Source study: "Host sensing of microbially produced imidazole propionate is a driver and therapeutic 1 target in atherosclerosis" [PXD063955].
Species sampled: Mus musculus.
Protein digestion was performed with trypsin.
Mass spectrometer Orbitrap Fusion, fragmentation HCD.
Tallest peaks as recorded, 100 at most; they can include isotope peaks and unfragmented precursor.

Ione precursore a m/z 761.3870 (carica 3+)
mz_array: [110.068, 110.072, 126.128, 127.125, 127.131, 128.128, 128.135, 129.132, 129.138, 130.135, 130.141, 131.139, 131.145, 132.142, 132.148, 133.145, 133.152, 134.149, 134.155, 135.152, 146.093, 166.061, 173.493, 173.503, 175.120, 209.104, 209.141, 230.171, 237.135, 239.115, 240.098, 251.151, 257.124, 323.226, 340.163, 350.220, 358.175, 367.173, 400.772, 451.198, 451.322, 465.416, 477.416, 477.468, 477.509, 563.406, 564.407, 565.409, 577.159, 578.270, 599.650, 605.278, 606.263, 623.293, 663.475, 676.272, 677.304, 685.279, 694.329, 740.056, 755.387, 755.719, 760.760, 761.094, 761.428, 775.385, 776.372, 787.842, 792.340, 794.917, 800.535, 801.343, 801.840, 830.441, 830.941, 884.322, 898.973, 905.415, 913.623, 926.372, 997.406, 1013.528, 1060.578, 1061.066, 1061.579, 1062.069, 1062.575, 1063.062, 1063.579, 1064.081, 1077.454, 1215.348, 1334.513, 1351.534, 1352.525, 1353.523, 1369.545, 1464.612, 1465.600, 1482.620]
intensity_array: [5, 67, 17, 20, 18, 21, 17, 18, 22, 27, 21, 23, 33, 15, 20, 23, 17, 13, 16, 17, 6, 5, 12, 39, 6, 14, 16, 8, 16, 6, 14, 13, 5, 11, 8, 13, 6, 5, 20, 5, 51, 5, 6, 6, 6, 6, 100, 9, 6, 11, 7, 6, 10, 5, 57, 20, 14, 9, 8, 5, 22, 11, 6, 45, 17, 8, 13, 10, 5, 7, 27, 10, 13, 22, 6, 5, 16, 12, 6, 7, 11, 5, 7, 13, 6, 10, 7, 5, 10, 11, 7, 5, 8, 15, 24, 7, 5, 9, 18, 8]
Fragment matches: y1 +K[+304.2071] (451.322), y2 +L (564.407), y3 +V (663.475), y4 +H (800.535), y4²⁺ (400.772), y5 +I (913.623), y11²⁺ (794.917), y12²⁺ +A (830.441), y13²⁺ +H (898.973), y15²⁺ +TQ (1013.528), b2 +QQ (257.124), b3 +T (358.175), b5 +QH (623.293), b6 +A (694.329), b12 (1369.545), b12²⁺ (685.279), b2-H2O (239.115), b2-NH3 (240.098), b3-H2O (340.163), b5-H2O (605.278), b5-NH3 (606.263), b6-NH3 (677.304), b7-H2O (775.385), b7-NH3 (776.372), b8-NH3 (905.415), b10-NH3 (1077.454), b12-H2O (1351.534), b12-NH3 (1352.525), b12-H2O²⁺ (676.272), b13-H2O (1464.612), b13-NH3 (1465.600), b14-H2O²⁺ (801.343), b14-NH3²⁺ (801.840), prec-H2O³⁺ (755.387), internal HA (209.104), internal HV-CO (209.141), internal HV (237.135), internal IH (251.151), internal IHV (350.220), internal TQH (367.173), immonium H (110.072), reporter (126.128), reporter (127.125), reporter (127.131), reporter (128.128), reporter (128.135), reporter (129.132), reporter (129.138), reporter (130.135), reporter (130.141), reporter (131.139), reporter (131.145), reporter (132.142), reporter (132.148), reporter (133.145), reporter (133.152), reporter (134.149), reporter (134.155), reporter (135.152), y2+i (565.409), prec-H2O³⁺+i (755.719), y12²⁺+i (830.941), b12-NH3+i (1353.523)
Match: QQTQHAVEGDC[+57.0215]DIHVLK[+304.2071], probability 0.99
Chemical formula: C90[13C]7H157N27[15N]2O32S
Calculated mass: 2281.1446 Da
Precursor error: -2.4 ppm
Cleavages seen: 10 of 16
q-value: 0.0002
Organism: Bos taurus
Observed mass: 2281.139 Da
Order not fixed by the main ion series: V7-D12